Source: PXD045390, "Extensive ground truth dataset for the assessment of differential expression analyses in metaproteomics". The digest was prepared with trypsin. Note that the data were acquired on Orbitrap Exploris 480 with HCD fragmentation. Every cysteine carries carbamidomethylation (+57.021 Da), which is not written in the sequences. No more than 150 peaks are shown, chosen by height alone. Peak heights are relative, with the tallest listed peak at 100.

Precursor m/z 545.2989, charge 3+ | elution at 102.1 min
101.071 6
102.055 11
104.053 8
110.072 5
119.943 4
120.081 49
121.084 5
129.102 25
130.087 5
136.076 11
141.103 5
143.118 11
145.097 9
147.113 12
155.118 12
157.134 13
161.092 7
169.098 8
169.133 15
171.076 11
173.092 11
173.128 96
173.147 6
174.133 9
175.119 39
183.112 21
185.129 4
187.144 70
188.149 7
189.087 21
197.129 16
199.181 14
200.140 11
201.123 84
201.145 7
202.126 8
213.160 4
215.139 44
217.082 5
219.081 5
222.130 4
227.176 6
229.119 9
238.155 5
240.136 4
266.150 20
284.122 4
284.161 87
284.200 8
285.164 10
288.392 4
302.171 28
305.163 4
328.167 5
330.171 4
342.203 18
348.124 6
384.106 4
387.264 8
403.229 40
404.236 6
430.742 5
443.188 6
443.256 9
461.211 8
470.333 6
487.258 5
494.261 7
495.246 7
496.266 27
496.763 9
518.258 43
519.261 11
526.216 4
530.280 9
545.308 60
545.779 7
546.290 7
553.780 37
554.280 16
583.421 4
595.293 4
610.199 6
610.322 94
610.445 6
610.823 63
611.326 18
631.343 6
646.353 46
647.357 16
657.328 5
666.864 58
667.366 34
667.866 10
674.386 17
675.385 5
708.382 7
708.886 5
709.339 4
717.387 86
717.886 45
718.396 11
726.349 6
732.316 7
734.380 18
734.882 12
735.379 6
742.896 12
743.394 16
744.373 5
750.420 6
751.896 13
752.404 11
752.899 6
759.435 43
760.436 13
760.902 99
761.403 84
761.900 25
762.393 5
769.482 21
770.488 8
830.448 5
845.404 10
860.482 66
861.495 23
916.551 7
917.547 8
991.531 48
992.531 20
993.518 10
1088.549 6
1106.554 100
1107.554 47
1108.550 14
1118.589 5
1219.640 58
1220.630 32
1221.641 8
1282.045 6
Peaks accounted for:
175.12 y(1)
403.23 y(3)
518.26 y(4)
646.35 y(5)
759.44 y(6)
860.48 y(7)
430.74 y(7)++
991.53 y(8)
496.27 y(8)++
1106.55 y(9)
553.78 y(9)++
1219.64 y(10)
610.32 y(10)++
666.86 y(11)++
717.39 y(12)++
760.90 y(13)++
201.12 b(2)
302.17 b(3)
487.26 y(8)-H2O++
1088.55 y(9)-H2O
708.38 y(12)-H2O++
751.90 y(13)-H2O++
183.11 b(2)-H2O
284.16 b(3)-H2O
173.13 a(2)
161.09 internal-ST-CO
171.08 internal-ST-H2O
187.14 internal-TL-CO
189.09 internal-ST
197.13 internal-TL-H2O
199.18 internal-LL-CO
215.14 internal-TL
227.18 internal-LL
229.12 internal-LD
342.20 internal-LLD
348.12 internal-DMT
461.21 internal-LDMT
102.06 imm(E)
104.05 imm(M)
174.13 a(2) M+1
188.15 internal-TL-CO M+1
202.13 b(2) M+1
285.16 b(3)-H2O M+1
404.24 y(3) M+1
496.76 y(8)++ M+1
519.26 y(4) M+1
554.28 y(9)++ M+1
610.82 y(10)++ M+1
611.33 y(10)++ M+2
647.36 y(5) M+1
667.37 y(11)++ M+1
667.87 y(11)++ M+2
708.89 y(12)-H2O++ M+1
717.89 y(12)++ M+1
752.40 y(13)-H2O++ M+1
752.90 y(13)-H2O++ M+2
760.44 y(6) M+1
761.40 y(13)++ M+1
761.90 y(13)++ M+2
992.53 y(8) M+1
1107.55 y(9) M+1
1108.55 y(9) M+2
Sequence: ISTLLDMTLKDVER
Confidence in the match: 99%
Modifications: none
Monoisotopic mass: 1632.8757 Da
Share of listed intensity explained: 73%
Bonds covered: 12 of 13
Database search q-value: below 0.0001